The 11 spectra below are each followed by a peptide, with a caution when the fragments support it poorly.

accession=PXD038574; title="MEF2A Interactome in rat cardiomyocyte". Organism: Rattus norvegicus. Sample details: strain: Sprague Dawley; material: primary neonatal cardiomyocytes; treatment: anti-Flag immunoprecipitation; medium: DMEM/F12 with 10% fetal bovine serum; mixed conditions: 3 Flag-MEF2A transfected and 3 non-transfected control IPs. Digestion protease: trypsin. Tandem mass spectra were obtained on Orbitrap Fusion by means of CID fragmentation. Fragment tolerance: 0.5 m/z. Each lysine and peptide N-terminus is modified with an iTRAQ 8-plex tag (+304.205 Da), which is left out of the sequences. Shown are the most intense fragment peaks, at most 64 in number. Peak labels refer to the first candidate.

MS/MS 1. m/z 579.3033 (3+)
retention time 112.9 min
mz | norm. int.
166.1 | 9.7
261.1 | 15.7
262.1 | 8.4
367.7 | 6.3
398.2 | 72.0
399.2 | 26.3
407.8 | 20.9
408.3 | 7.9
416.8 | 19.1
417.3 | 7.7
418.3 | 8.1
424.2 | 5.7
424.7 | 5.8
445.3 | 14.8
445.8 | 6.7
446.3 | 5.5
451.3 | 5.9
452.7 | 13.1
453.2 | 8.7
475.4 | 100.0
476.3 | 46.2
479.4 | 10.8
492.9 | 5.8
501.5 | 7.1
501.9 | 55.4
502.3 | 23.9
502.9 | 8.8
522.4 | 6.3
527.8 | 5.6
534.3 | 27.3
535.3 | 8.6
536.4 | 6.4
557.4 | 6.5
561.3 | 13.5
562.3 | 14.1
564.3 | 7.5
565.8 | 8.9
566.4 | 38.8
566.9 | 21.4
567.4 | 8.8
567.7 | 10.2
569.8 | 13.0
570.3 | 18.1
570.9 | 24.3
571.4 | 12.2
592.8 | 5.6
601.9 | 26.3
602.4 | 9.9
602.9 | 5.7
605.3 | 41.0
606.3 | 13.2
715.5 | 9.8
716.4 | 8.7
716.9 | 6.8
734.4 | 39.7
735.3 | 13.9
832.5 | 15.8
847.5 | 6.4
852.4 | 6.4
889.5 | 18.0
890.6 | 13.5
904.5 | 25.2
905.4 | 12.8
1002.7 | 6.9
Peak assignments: 534.3 = y4, 605.3 = y5 +A, 734.4 = y6 +E, 367.7 = y6++, 847.5 = y7 +I, 424.2 = y7++, 904.5 = y8 +G, 452.7 = y8++, 418.3 = b1 +I, 832.5 = b5, 889.5 = b6 +G, 445.3 = b6++, 1002.7 = b7 +I, 501.9 = b7++, 566.4 = b8++ +E, 601.9 = b9++ +A, 716.9 = b11++ +DD, 715.5 = b4-H2O, 492.9 = b7-H2O++, 557.4 = b8-H2O++, 592.8 = b9-H2O++, 535.3 = y4 M+1, 606.3 = y5 M+1, 735.3 = y6 M+1, 905.4 = y8 M+1
Top hit: ILDSVGIEADDER - 99%
Monoisotopic mass: 1734.8943 Da
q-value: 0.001

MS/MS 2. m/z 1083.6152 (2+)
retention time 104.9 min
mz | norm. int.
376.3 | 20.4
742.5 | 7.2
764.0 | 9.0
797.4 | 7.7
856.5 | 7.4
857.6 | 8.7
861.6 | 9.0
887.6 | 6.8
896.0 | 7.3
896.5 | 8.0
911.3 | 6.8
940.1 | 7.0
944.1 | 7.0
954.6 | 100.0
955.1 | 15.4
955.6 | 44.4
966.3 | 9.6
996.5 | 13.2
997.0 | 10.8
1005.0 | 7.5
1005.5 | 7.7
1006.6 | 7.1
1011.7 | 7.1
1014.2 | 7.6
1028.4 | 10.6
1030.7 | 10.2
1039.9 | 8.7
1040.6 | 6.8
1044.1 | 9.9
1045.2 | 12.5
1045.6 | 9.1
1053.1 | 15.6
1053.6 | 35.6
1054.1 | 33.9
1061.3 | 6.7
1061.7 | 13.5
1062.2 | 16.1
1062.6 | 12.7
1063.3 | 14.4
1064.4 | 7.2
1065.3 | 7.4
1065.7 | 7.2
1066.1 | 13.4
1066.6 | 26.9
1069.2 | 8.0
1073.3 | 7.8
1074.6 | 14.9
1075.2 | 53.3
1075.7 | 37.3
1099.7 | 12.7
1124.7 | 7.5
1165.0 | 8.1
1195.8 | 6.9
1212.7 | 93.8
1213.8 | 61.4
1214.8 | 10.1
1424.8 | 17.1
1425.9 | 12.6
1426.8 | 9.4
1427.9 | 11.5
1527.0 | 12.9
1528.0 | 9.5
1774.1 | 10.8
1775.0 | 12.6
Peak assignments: 1099.7 = y9, 1212.7 = y10 +I, 1424.8 = y12 +PD, 896.0 = y15++ +PIR, 376.3 = b1 +A, 742.5 = b4 +PIR, 954.6 = b6 +PD, 1427.9 = b10, 1527.0 = b11 +V, 764.0 = b11++, 940.1 = b14++ +HTN, 1195.8 = y10-NH3, 1774.1 = y15-NH3, 1074.6 = precursor-H2O++, 1213.8 = y10 M+1, 1425.9 = y12 M+1, 1528.0 = b11 M+1, 1775.0 = y15-NH3 M+1
Top hit: APIRPDIVNFVHTNLR - 99%
Monoisotopic mass: 2165.2376 Da
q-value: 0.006

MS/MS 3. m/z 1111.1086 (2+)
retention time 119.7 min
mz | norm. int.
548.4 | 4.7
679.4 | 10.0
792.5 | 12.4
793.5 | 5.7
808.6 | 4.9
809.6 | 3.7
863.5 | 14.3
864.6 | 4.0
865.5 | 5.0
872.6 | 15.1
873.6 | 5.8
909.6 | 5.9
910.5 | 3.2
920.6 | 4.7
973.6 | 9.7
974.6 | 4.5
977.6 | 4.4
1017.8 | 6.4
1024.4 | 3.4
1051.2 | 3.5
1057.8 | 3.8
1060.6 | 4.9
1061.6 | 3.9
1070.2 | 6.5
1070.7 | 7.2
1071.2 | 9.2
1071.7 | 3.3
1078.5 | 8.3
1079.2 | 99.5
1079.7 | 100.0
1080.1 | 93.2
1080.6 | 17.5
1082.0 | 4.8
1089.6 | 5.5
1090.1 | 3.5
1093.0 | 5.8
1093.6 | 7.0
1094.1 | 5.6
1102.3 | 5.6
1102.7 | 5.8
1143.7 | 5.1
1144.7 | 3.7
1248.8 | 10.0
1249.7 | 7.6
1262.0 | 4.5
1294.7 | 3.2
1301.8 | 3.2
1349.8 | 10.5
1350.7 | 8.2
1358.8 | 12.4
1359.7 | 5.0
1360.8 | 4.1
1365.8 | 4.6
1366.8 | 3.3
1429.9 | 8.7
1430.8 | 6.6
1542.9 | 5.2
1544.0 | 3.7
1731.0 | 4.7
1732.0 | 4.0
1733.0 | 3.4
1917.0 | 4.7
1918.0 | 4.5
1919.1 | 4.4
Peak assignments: 872.6 = y7, 973.6 = y8 +T, 1143.7 = y10 +GI, 1301.8 = y12 +GT, 1358.8 = y13 +G, 1429.9 = y14 +A, 1542.9 = y15 +I, 1731.0 = y17 +GM, 548.4 = b3 +SVG, 679.4 = b4 +M, 792.5 = b5 +I, 863.5 = b6 +A, 920.6 = b7 +G, 977.6 = b8 +G, 1078.5 = b9 +T, 1248.8 = b11 +GI, 1349.8 = b12 +T, 1060.6 = b9-H2O, 1917.0 = b17-NH3, 1102.3 = precursor-H2O++, 793.5 = b5 M+1, 864.6 = b6 M+1, 873.6 = y7 M+1, 974.6 = y8 M+1, 1061.6 = b9-H2O M+1, 1144.7 = y10 M+1, 1249.7 = b11 M+1, 1350.7 = b12 M+1, 1359.7 = y13 M+1, 1430.8 = y14 M+1, 1544.0 = y15 M+1, 1732.0 = y17 M+1, 1918.0 = b17-NH3 M+1
Top hit: SVGMIAGGTGITPM(+15.99)LQVIR - 99%
Monoisotopic mass: 2220.2277 Da
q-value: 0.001

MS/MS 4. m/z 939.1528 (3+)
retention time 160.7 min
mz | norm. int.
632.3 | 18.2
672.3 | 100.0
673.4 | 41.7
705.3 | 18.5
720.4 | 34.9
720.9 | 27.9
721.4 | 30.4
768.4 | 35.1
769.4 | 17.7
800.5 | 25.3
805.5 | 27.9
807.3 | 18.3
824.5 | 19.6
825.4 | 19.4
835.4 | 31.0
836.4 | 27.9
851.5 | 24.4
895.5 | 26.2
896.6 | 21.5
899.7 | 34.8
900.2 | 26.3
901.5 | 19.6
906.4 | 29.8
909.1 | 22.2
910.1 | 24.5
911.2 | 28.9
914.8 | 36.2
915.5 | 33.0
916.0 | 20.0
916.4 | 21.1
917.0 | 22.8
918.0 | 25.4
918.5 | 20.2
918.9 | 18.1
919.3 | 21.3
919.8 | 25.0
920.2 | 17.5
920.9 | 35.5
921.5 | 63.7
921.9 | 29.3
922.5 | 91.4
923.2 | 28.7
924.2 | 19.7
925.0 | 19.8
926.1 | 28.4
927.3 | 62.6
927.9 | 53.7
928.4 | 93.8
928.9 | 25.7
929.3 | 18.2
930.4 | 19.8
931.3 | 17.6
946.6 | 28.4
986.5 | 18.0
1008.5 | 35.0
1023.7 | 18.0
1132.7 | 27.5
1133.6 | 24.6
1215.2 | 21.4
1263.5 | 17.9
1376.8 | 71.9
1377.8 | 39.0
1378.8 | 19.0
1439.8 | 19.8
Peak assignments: 672.3 = y6, 800.5 = y7 +Q, 986.5 = y8 +W, 1439.8 = y12, 720.4 = y12++, 946.6 = b6, 1132.7 = b7 +W, 1263.5 = b8 +M, 1376.8 = b9 +L, 915.5 = b13++, 1008.5 = b14++ +W, 928.4 = b6-H2O, 673.4 = y6 M+1, 1133.6 = b7 M+1, 1377.8 = b9 M+1
Top hit: LGDQDLWMLPQVEWQPGETLR - 90%
Monoisotopic mass: 2814.4318 Da
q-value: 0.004

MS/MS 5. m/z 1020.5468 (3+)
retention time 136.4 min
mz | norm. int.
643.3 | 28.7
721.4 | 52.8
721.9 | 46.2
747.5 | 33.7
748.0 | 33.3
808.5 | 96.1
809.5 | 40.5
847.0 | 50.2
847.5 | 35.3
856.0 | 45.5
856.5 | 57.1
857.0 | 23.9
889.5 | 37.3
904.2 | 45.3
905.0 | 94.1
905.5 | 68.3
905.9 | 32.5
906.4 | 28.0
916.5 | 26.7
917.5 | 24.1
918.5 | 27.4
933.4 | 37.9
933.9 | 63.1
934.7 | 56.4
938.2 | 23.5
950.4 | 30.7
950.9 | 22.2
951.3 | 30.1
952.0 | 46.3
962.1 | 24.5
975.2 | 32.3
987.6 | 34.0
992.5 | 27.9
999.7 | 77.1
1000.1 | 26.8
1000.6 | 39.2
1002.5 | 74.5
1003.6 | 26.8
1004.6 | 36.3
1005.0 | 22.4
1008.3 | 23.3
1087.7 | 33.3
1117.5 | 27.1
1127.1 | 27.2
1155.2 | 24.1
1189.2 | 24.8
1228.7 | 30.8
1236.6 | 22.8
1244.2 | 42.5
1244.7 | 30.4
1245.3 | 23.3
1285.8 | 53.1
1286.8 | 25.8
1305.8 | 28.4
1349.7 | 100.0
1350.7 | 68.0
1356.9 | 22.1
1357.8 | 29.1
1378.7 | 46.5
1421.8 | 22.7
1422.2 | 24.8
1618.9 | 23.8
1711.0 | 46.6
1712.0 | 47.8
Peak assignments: 889.5 = y5, 1002.5 = y6 +L, 1228.7 = y8 +PE, 1285.8 = y9 +G, 721.4 = y11++ +GV, 1711.0 = y14 +PGD, 856.0 = y14++, 808.5 = b5, 905.5 = b6 +P, 1004.6 = b7 +V, 1236.6 = b9 +TM, 1349.7 = b10 +L, 1618.9 = b13 +PGD, 916.5 = b16++ +GVG, 1087.7 = b8-H2O, 643.3 = b4-H2O or y9++, 809.5 = b5 M+1, 1003.6 = y6 M+1, 1286.8 = y9 M+1, 1350.7 = b10 M+1, 1712.0 = y14 M+1
Top hit: VEGAFPVTMLPGDGVGPELMHAVK - 90%
Monoisotopic mass: 3058.6445 Da
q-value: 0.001

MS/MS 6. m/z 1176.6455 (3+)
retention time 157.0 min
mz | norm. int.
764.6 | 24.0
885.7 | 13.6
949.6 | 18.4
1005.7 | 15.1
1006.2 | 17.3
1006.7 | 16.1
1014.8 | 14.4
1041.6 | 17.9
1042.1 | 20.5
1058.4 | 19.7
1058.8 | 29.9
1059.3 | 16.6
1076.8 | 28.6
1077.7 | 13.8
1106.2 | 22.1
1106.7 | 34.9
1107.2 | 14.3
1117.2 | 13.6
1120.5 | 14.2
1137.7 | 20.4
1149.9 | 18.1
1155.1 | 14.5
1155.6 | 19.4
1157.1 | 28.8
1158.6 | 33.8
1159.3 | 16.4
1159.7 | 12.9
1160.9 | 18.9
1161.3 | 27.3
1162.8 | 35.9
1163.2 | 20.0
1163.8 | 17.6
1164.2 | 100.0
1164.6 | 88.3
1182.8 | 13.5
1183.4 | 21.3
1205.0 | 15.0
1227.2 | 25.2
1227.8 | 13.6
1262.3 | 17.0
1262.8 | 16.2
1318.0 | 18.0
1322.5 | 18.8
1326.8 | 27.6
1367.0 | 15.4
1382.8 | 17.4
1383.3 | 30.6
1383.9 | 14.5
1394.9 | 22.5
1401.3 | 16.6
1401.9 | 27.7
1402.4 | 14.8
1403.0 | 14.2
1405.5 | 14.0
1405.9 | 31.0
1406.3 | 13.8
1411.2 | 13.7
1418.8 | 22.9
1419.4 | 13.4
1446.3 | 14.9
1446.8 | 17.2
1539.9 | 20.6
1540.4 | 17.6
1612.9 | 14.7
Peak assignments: 764.6 = y4, 1005.7 = y6 +QI, 1076.8 = y7 +A, 1446.8 = y10 +ELQ, 885.7 = b11++, 949.6 = b12++ +Q, 1006.2 = b13++ +I, 1041.6 = b14++ +A, 1106.2 = b15++ +E, 1162.8 = b16++ +L, 1262.3 = b18++ +QA, 1382.8 = b20++ +QI, 1077.7 = y7 M+1
Top hit: KLEGDSTDLSDQIAELQAQIAELK - 90%
Monoisotopic mass: 3526.9498 Da
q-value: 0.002

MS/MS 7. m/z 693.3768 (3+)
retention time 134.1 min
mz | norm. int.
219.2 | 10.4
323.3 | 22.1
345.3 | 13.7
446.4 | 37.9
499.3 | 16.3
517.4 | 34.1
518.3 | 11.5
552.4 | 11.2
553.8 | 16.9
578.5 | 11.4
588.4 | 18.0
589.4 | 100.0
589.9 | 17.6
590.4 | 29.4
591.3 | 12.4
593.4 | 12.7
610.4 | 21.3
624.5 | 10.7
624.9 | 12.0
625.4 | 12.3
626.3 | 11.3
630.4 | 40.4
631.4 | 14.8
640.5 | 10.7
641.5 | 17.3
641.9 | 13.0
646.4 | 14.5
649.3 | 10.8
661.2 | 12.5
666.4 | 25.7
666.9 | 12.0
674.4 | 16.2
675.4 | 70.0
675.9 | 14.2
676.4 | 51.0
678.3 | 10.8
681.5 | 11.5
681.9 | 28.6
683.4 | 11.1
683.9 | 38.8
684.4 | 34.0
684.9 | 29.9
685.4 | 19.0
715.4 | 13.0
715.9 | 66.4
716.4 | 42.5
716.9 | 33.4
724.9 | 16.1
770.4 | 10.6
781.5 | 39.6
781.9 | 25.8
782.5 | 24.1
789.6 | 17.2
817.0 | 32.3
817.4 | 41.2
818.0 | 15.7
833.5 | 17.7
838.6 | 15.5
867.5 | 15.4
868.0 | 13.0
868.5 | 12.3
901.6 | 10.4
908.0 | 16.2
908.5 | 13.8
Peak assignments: 345.3 = y3 +VAR, 446.4 = y4 +T, 517.4 = y5 +A, 630.4 = y6 +L, 901.6 = y9 +ATV, 589.4 = b9++, 624.9 = b10++ +A, 675.4 = b11++ +T, 724.9 = b12++ +V, 781.5 = b13++ +L, 817.4 = b14++ +A, 867.5 = b15++ +T, 499.3 = y5-H2O, 715.9 = b12-H2O++, 518.3 = y5 M+1, 631.4 = y6 M+1
Top hit: ISVMGGEQAATVLATVAR - 90%
Monoisotopic mass: 2077.1508 Da
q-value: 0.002

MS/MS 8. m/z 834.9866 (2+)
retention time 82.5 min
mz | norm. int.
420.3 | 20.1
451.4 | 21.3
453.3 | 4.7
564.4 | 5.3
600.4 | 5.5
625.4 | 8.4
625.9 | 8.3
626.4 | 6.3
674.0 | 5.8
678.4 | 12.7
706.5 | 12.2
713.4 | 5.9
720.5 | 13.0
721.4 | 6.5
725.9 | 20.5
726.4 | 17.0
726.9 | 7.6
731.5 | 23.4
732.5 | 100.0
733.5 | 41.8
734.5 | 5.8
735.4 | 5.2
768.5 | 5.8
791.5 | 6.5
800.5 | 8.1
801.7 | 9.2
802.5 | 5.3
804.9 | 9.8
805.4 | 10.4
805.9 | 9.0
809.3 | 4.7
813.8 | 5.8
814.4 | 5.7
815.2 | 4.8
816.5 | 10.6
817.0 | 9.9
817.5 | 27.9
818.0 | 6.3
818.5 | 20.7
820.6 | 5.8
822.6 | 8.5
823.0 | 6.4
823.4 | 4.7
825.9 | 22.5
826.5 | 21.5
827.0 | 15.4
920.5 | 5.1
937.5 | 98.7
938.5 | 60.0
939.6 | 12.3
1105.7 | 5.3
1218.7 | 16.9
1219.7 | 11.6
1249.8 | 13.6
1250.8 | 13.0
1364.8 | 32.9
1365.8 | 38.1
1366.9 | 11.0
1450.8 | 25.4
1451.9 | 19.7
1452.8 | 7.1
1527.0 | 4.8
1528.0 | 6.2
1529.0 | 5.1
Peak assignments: 451.4 = y1 +K, 564.4 = y2 +L, 732.5 = y4 +PA, 1249.8 = y8, 625.4 = y8++, 420.3 = b1 +D, 822.6 = b4 +VFR, 937.5 = b5 +D, 1105.7 = b7 +PA, 1218.7 = b8 +L, 805.4 = b4-NH3, 920.5 = b5-NH3, 825.9 = precursor-H2O++, 733.5 = y4 M+1, 938.5 = b5 M+1, 1219.7 = b8 M+1, 1250.8 = y8 M+1
Top hit: DVFRDPALK - 95%
Monoisotopic mass: 1667.9820 Da
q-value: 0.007

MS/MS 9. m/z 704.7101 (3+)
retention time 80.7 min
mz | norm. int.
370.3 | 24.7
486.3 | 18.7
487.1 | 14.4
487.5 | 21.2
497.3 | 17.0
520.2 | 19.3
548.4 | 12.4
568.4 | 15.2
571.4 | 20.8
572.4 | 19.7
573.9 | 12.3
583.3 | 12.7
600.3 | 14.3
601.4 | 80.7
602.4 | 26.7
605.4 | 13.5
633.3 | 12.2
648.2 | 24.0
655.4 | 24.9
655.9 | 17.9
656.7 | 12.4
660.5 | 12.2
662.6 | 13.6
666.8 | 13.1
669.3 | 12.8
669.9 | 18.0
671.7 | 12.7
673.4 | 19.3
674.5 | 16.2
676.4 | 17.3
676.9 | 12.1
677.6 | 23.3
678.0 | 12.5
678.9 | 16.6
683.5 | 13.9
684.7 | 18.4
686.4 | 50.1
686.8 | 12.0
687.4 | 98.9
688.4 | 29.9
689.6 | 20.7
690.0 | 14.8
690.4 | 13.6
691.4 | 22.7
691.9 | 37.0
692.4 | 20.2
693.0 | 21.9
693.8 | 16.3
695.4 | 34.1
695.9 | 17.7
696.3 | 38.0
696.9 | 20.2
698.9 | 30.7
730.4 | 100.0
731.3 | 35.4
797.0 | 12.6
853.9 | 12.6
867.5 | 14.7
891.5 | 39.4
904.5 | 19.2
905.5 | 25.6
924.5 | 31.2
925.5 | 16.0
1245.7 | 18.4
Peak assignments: 633.3 = y7, 730.4 = y8 +P, 867.5 = y9 +H, 924.5 = y10 +G, 891.5 = b7, 1245.7 = b11, 691.9 = b12++ +H, 601.4 = b3-H2O, 520.2 = y6 or b2, 797.0 = y18++ or b14++, 853.9 = y19++ or b16++, 698.9 = precursor-H2O+++, 602.4 = b3-H2O M+1, 731.3 = y8 M+1, 925.5 = y10 M+1
Top hit: TNVSGGAIALGHPLGGSGSR - 90%
Monoisotopic mass: 2111.1390 Da
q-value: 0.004

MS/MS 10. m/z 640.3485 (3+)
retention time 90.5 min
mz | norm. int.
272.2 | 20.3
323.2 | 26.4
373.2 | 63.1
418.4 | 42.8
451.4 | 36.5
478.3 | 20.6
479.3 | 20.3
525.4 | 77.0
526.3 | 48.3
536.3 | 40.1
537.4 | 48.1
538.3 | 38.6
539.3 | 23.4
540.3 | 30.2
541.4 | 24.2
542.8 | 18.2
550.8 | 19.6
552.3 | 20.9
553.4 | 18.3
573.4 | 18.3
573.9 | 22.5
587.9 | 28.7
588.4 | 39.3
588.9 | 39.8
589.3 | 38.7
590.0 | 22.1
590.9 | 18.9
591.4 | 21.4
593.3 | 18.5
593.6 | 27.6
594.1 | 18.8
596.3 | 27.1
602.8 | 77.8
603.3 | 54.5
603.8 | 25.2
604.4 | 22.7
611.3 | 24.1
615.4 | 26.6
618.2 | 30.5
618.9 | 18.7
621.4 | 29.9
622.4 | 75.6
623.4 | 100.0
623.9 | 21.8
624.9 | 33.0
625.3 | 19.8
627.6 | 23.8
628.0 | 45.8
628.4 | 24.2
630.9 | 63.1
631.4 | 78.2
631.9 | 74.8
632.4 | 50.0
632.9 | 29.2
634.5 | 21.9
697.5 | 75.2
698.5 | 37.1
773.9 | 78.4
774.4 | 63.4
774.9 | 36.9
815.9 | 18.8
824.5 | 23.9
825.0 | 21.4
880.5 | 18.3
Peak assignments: 272.2 = y2 +PR, 373.2 = y3 +T, 697.5 = y6 +PNI, 621.4 = b4, 773.9 = b14++, 824.5 = b15++ +T, 634.5 = precursor-H2O+++, 698.5 = y6 M+1
Top hit: GSTAPVGGGSFPNITPR - 90%
Monoisotopic mass: 1918.0215 Da
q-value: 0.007

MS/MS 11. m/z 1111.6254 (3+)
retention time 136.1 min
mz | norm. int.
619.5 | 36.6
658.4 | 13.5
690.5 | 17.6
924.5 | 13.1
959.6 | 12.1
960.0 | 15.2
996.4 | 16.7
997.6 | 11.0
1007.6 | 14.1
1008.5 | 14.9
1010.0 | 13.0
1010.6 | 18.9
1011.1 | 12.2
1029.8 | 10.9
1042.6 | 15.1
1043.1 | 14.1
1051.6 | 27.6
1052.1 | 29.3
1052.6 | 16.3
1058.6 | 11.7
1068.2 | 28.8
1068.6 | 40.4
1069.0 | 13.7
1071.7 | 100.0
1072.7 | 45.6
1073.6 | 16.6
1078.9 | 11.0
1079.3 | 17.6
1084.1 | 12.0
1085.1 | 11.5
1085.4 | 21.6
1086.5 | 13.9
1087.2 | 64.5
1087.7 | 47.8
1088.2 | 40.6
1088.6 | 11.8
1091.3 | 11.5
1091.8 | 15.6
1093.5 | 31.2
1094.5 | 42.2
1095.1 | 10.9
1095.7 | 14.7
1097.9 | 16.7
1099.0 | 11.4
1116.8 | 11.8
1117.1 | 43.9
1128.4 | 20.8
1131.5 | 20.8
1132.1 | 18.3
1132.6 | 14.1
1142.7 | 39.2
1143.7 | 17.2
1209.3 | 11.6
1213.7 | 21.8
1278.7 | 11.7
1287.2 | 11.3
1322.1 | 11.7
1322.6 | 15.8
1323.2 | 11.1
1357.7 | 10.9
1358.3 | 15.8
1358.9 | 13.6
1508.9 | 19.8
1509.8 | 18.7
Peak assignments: 619.5 = y3 +PAK, 690.5 = y4 +A, 1071.7 = y9, 1142.7 = y10 +A, 1213.7 = y11 +A, 1508.9 = b13, 959.6 = b18++, 1357.7 = b28++, 1051.6 = b20-H2O++, 1087.2 = b21-H2O++, 1072.7 = y9 M+1, 1143.7 = y10 M+1, 1509.8 = b13 M+1
Top hit: AFLADPSAFAAAAPVAAATTAAPAAAAAPAK - 60%